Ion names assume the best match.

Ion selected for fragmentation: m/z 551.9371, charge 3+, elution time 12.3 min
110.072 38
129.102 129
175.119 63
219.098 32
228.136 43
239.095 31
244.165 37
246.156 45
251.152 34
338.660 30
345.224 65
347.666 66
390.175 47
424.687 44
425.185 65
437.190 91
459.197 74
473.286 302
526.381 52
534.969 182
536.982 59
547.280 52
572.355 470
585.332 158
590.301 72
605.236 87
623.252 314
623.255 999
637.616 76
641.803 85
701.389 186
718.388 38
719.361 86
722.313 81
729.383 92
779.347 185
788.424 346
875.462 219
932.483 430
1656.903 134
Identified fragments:
- 175.119: y_1 +R
- 246.156: y_2 +A
- 345.224: y_3 +V
- 473.286: y_4 +Q
- 572.355: y_5 +V
- 701.389: y_6 +E
- 788.424: y_7 +S
- 875.462: y_8 +S
- 932.483: y_9 +G
- 437.190: b_3 +(+27.99)-RHD
- 219.098: b_3++
- 623.252: b_5 +AD
- 722.313: b_6 +V
- 779.347: b_7 +G
- 390.175: b_7++
- 605.236: b_5-H2O
- 424.687: b_8-H2O++
- 425.185: b_8-NH3++
- 228.136: int. VQ
- 110.072: imm(H)
Ranked matches:
1. (+27.99)-RHDADVGSSEVQVAR (0.85)
2. another sequence or form (0.15)
Monoisotopic mass: 1652.7867 Da
Precursor error: +1.7 ppm
Explained intensity: 56%
Taxon: Chlamydomonas reinhardtii
Residues the ladder does not order: R1-D3, A4-D5

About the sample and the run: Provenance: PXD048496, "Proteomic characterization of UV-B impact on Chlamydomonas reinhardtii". The sample under study is from Chlamydomonas reinhardtii. The sample: material: cells, membrane-enriched pellet; treatment: control (UV-B blocked); time: 16 h; medium: High Salt Medium. Digestion of the proteins employed trypsin. The instrument was Q Exactive HF.